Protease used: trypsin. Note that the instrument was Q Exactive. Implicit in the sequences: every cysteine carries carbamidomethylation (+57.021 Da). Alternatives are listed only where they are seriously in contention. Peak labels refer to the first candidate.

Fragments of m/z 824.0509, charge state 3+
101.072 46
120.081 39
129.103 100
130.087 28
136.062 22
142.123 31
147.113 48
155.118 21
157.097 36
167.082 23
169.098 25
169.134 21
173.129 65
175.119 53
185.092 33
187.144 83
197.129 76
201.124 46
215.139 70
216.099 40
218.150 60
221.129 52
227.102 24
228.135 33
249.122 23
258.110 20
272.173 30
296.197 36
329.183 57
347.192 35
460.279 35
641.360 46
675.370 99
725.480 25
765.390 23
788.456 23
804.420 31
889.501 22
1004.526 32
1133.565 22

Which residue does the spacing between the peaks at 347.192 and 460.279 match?
Taking the difference yields 113.087, in agreement with leucine or isoleucine (L/I), residue mass 113.084.

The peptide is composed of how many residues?
21 amino acid residues.

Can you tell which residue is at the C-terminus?
Lysine, K.

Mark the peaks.
* 147.113 = y1 +K
* 218.150 = y2 +A
* 347.192 = y3 +E
* 460.279 = y4 +L
* 675.370 = y6 +SQ
* 788.456 = y7 +I
* 889.501 = y8 +T
* 1004.526 = y9 +D
* 1133.565 = y10 +E
* 215.139 = b2 +IT
* 129.103 = y1-18
* 130.087 = y1-17
* 201.124 = y2-17
* 329.183 = y3-18
* 197.129 = b2-18
* 296.197 = b3-18
* 187.144 = a2
* 216.099 = internal SQ
* 228.135 = internal VQ
* 258.110 = internal QE
* 101.072 = immonium Q

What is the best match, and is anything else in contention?
ITVQEDNLS(+79.97)EQEDTISQLEAK
Assignment confidence: probable
Lower-ranked matches: none in contention

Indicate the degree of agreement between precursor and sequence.
Calculation gives m/z 824.0459, hence an error of +6.0 ppm.

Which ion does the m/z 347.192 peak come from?
The ion y3 accounts for m/z 347.192: the last 3 residues (EAK), charge 1+.

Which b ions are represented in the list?
b2.

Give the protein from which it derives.
Uncharacterized protein (NCU07192, Q1K5V2), residues 350 to 370.